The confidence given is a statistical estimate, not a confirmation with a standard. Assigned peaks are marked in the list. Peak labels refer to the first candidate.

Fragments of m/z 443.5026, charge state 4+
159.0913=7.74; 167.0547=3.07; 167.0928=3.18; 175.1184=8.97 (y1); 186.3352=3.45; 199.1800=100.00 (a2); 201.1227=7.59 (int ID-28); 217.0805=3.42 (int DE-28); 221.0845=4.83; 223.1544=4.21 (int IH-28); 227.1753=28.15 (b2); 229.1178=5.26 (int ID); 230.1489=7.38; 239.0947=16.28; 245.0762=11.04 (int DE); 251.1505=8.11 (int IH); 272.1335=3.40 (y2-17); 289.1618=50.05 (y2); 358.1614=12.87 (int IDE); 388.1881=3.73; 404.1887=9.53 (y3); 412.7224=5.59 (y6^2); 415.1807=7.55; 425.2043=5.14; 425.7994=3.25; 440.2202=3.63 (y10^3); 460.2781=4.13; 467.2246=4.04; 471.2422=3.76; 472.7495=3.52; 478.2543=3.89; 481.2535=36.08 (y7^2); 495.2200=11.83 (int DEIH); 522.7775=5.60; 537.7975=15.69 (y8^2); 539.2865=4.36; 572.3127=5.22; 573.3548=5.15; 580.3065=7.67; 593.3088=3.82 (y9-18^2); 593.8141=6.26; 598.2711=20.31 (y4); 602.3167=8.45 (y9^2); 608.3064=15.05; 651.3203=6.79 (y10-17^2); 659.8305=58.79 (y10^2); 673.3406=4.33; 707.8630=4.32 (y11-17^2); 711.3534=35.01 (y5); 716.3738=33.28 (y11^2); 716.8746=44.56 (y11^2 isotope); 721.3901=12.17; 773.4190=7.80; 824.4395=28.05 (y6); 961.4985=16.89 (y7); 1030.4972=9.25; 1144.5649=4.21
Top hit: LLIIDEIHLLH(+57.02)DNR
Match probability: 0.90
Alternative assignments: none
Modifications: carbamidomethylation on H11; Share of listed intensity explained: 77%; Backbone bonds with an ion: 12 of 13; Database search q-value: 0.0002; Order not fixed by the main ion series: none

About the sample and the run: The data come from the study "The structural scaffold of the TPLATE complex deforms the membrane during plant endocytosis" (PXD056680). The specimen is from Arabidopsis thaliana. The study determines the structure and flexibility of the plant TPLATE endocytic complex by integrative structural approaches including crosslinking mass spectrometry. Digestion enzyme: trypsin.